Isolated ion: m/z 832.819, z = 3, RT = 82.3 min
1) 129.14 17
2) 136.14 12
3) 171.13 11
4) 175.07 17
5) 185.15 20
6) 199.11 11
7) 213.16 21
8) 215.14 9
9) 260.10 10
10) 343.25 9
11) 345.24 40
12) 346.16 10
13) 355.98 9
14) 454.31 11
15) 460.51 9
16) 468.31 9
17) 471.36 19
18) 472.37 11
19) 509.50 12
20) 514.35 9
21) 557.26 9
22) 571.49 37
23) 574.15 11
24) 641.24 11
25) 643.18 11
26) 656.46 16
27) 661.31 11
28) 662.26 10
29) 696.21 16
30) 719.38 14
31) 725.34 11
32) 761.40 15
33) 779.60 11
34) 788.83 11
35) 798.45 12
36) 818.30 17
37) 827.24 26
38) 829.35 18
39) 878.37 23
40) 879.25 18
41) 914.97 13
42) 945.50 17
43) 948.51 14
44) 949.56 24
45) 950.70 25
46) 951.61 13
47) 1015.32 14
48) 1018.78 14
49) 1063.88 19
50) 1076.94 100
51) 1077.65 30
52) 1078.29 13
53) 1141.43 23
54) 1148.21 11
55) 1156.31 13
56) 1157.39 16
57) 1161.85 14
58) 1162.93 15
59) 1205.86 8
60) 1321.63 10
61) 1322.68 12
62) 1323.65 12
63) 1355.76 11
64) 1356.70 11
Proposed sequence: VVLREAGFLRPVTIFGPIADVAR
Estimated confidence: 99%
Other candidates: none close
Modifications: none
Elemental formula: C116H190N32O29
Theoretical neutral mass: 2495.4376 Da
Intensity explained: 34%
Protein match: Tight junction protein 1 (Tjp1, P39447)
Position in protein: 636-658
Measured neutral mass: 2495.435 Da
Residues whose order the peaks leave open: L3-R4, F8-R10, P11-I14, G16-D20, V21-A22
What each peak is: {"1076.94": "b(20)²⁺", "345.24": "y(3)", "571.49": "b(10)²⁺", "950.70": "y(18)²⁺", "175.07": "y(1)", "945.50": "y(9)", "1161.85": "b(22)²⁺", "1015.32": "y(19)²⁺", "914.97": "y(17)²⁺", "798.45": "y(8)", "1355.76": "y(13)", "725.34": "b(7)", "171.13": "a(2)", "199.11": "b(2)", "1356.70": "y(13) 13C", "468.31": "b(4)"}

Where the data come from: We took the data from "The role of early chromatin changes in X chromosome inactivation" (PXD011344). The sample was taken from Mus musculus. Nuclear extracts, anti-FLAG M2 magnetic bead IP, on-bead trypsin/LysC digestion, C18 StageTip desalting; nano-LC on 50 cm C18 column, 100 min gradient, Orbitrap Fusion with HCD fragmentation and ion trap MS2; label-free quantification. The sample: strain: TX1072 female embryonic stem cell line or derived clone; material: embryonic stem cell nuclear extract; extract: anti-FLAG immunoprecipitation, on-bead digest. Enzyme: trypsin. Which instrument and fragmentation? Orbitrap Fusion and HCD. Fragment masses are of low resolution, good to about 0.5 m/z.